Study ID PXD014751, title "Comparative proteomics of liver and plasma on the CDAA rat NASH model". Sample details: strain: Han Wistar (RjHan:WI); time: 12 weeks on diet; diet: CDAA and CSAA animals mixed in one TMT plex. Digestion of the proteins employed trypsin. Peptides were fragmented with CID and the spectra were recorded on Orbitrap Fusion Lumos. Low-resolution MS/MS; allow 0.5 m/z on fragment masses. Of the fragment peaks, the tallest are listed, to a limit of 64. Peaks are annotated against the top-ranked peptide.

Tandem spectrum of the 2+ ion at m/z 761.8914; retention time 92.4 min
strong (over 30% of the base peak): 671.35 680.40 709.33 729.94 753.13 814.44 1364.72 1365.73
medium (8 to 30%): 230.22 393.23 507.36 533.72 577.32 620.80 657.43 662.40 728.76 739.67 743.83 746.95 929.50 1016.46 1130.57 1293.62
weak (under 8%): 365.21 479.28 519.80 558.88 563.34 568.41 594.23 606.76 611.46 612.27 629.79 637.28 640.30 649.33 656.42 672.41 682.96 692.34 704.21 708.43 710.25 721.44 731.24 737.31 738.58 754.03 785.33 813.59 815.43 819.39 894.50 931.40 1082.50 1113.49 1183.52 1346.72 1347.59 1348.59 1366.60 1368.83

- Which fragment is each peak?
  814.44 (y5) | 929.50 (y6) | 1016.46 (y7) | 1130.57 (y8) | 393.23 (b1) | 507.36 (b2) | 594.23 (b3) | 709.33 (b4) | 533.72 (b5^2) | 620.80 (b7^2) | 671.35 (b8^2) | 1113.49 (y8-NH3) | 577.32 (b3-NH3) | 692.34 (b4-NH3) | 662.40 (b8-H2O^2) | 365.21 (a1) | 479.28 (a2) | 753.13 (precursor-H2O^2) | 710.25 (b4 isotope) | 815.43 (y5 isotope)

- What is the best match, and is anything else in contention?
  #1 (tmt)-YNSDK(tmt)SSTY (99%)

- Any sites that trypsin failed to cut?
  1, namely after K5.

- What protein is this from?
  Cathepsin D (Ctsd, P24268), residues 123 to 131.

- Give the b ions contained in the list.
  b1, b2, b3, b4, b5, b7 and b8.